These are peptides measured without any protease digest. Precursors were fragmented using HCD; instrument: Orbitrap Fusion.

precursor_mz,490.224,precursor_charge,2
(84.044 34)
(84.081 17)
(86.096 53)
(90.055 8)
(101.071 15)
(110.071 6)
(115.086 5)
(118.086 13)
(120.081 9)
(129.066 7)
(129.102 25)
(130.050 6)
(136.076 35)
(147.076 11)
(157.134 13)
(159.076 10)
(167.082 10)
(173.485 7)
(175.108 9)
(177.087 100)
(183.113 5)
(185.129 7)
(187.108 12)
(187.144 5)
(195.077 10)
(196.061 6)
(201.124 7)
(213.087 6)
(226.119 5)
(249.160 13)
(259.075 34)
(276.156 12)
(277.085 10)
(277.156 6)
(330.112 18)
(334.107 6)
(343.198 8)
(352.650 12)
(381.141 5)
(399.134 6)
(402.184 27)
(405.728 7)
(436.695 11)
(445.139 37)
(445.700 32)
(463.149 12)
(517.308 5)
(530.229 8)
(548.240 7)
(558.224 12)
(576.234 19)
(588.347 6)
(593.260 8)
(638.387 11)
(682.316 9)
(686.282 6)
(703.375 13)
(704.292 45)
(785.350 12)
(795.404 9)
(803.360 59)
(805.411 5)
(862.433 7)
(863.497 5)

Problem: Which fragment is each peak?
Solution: 90.055 is y1+ +A, 177.087 is y2+ +S, 276.156 is y3+ +V, 277.085 is b2+ +EM[+15.9949], 463.149 is b4+ +AD, 576.234 is b5+ +I, 704.292 is b6+ +Q, 803.360 is b7+ +V, 159.076 is y2-H2O+, 213.087 is b2-CH4SO+, 259.075 is b2-H2O+, 330.112 is b3-H2O+, 445.139 is b4-H2O+, 558.224 is b5-H2O+, 686.282 is b6-H2O+, 785.350 is b7-H2O+, 548.240 is a5+, 187.108 is internal VS, 334.107 is internal M[+15.9949]AD, 84.044 is imm E-H2O, 86.096 is imm L/I, 101.071 is imm Q

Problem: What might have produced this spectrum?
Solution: EM[+15.9949]ADIQVSA
Match confidence: confident

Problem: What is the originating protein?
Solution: Melanoma-associated antigen D1 (MAGED1, Q9Y5V3), residues 61 to 69.

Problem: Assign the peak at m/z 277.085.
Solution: m/z 277.085 is identified as b2+, representing the first 2 residues (EM), charge 1+.